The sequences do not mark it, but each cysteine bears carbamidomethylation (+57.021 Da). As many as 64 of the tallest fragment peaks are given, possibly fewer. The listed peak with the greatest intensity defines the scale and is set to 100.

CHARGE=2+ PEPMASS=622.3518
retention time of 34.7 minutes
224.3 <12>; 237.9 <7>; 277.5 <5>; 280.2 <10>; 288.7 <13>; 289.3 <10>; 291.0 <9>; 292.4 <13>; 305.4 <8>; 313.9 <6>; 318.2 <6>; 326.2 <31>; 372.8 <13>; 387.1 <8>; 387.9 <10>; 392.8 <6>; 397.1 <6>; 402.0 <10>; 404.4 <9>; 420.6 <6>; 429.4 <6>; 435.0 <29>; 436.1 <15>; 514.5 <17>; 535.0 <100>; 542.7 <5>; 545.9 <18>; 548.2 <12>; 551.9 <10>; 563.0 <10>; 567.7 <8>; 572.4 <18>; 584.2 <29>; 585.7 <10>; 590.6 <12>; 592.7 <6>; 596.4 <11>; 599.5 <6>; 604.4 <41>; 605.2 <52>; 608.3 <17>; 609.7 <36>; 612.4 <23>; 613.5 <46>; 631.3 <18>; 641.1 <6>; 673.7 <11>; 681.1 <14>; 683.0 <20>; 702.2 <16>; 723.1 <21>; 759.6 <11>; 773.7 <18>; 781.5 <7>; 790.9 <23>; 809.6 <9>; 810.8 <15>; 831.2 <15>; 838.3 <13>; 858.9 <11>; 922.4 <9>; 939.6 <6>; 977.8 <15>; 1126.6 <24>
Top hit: RPM[Oxidation]IVPVIM[Oxidation]GV, very strong, 98%
Matched intensity: 14%
Backbone bonds with an ion: 4 of 10
Protein's organism: Trichococcus patagoniensis
Fragment ions:
224.3 <12> = ?; 237.9 <7> = ?; 277.5 <5> = ?; 280.2 <10> = ?; 288.7 <13> = ?; 289.3 <10> = ?; 291.0 <9> = ?; 292.4 <13> = ?; 305.4 <8> = ?; 313.9 <6> = ?; 318.2 <6> = ?; 326.2 <31> = ?; 372.8 <13> = ?; 387.1 <8> = ?; 387.9 <10> = ?; 392.8 <6> = ?; 397.1 <6> = ?; 402.0 <10> = ?; 404.4 <9> = ?; 420.6 <6> = ?; 429.4 <6> = ?; 435.0 <29> = y4; 436.1 <15> = ?; 514.5 <17> = ?; 535.0 <100> = ?; 542.7 <5> = ?; 545.9 <18> = ?; 548.2 <12> = ?; 551.9 <10> = ?; 563.0 <10> = ?; 567.7 <8> = ?; 572.4 <18> = ?; 584.2 <29> = ?; 585.7 <10> = ?; 590.6 <12> = ?; 592.7 <6> = ?; 596.4 <11> = ?; 599.5 <6> = ?; 604.4 <41> = ?; 605.2 <52> = ?; 608.3 <17> = ?; 609.7 <36> = ?; 612.4 <23> = ?; 613.5 <46> = precursor-H2O(2+); 631.3 <18> = y6; 641.1 <6> = ?; 673.7 <11> = ?; 681.1 <14> = ?; 683.0 <20> = ?; 702.2 <16> = ?; 723.1 <21> = ?; 759.6 <11> = ?; 773.7 <18> = ?; 781.5 <7> = a7; 790.9 <23> = ?; 809.6 <9> = b7; 810.8 <15> = ?; 831.2 <15> = ?; 838.3 <13> = ?; 858.9 <11> = ?; 922.4 <9> = b8; 939.6 <6> = ?; 977.8 <15> = ?; 1126.6 <24> = b10

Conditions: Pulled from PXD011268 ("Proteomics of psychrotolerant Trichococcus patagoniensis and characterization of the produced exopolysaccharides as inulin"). The specimen is from Trichococcus patagoniensis. Experimental condition: strain: DSM 18806T; material: cells; treatment: growth at 30 °C; extract: French press lysate, in-gel tryptic digest; fraction: gel slice b. The sample was digested using trypsin. Which instrument and fragmentation? LTQ Orbitrap and CID. Low-resolution MS/MS; allow 0.5 m/z on fragment masses.